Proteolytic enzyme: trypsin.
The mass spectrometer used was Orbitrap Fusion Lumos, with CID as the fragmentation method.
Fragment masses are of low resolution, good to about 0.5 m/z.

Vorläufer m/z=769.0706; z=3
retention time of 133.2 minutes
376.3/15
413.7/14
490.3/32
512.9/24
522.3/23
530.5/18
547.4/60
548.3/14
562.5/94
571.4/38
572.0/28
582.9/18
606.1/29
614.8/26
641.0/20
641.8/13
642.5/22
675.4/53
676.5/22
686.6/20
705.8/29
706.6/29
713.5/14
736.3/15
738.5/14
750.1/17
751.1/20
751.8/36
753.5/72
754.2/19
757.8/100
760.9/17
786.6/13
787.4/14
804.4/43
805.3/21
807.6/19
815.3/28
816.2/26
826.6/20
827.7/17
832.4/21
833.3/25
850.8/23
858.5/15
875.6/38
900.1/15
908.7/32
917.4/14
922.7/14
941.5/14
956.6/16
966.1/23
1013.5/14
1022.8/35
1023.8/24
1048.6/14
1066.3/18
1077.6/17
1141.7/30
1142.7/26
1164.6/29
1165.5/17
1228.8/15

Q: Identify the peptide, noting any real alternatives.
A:
- [TMT6plex]-TVLVALDTVSC[Carbamidomethyl]LEQGNNSR (confidence 99%)

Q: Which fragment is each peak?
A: 376.3 [y3], 490.3 [y4], 547.4 [y5], 548.3 [y5 13C], 562.5 [b9-H2O++], 571.4 [b9++], 582.9 [y10++], 606.1 [b10-H2O++], 614.8 [b10++], 642.5 [b4], 675.4 [y6], 676.5 [y6 13C], 713.5 [b5], 751.8 [b12++], 787.4 [y7-NH3], 804.4 [y7], 805.3 [y7 13C], 826.6 [b6], 832.4 [y15++], 908.7 [b15++], 917.4 [y8], 956.6 [b16-H2O++], 1022.8 [b17++], 1066.3 [b18++], 1077.6 [y9], 1141.7 [b9], 1142.7 [b9 13C], 1164.6 [y10], 1165.5 [y10 13C], 1228.8 [b10]

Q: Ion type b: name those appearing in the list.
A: b4, b5, b6, b9, b10, b12, b15, b17 and b18.

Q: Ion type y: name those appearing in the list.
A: y3, y4, y5, y6, y7, y8, y9, y10 and y15.

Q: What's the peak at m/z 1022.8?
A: Ion: b17++. m/z: 1022.8. Corresponds to the first 17 residues (TVLVALDTVSCLEQGNN), charge 2+.